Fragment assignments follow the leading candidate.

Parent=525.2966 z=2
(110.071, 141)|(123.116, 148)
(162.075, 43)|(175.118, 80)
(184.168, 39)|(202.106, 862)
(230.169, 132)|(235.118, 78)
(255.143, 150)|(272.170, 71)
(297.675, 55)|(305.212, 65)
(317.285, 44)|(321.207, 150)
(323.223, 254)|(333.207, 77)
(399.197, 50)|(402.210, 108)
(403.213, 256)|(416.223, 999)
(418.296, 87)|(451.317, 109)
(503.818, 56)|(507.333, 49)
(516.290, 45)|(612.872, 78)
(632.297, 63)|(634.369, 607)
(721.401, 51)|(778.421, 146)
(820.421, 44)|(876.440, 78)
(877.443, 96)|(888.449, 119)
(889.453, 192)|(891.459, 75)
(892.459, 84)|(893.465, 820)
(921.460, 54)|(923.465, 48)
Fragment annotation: {"175.12": "y1 +R", "272.17": "y2 +P", "416.22": "y4 +SG", "632.30": "y6 +TD", "418.30": "b1 +[TMTpro]-I", "634.37": "b3 +TD", "721.40": "b4 +S", "778.42": "b5 +G", "255.14": "y2-17", "399.20": "y4-17", "516.29": "p-18^2", "305.21": "intact tag"}
Top candidate: [TMTpro]-ITDSGPR (prob. 95%)
Precursor mass error: -4.9 ppm
Backbone bonds with an ion: 5 of 6
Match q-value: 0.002
Neutral mass: 1048.579 Da
Stretches of unproven order: T2-D3

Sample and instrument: The proteins were cleaved with trypsin. Fragmentation: HCD.